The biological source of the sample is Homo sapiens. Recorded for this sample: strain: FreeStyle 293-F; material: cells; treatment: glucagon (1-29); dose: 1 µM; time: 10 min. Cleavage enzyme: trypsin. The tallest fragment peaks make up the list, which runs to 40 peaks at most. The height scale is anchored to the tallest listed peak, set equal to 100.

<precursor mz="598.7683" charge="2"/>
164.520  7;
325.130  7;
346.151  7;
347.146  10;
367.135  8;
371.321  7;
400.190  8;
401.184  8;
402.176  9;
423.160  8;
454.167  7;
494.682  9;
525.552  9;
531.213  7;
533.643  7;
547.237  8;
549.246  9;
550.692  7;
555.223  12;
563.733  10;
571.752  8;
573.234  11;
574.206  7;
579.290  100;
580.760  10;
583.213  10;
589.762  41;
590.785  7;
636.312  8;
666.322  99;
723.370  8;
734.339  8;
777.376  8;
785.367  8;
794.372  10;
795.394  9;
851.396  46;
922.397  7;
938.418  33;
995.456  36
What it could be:
* (+57.02)-GSGSGQSPSYGR (prob. 0.70)
* another sequence or form (prob. 0.30)
Observed mass: 1195.522 Da
Fragment matches:
m/z 579.290: y5
m/z 666.322: y6
m/z 794.372: y7
m/z 851.396: y8
m/z 938.418: y9
m/z 995.456: y10
m/z 531.213: b6
m/z 589.762: precursor-H2O²⁺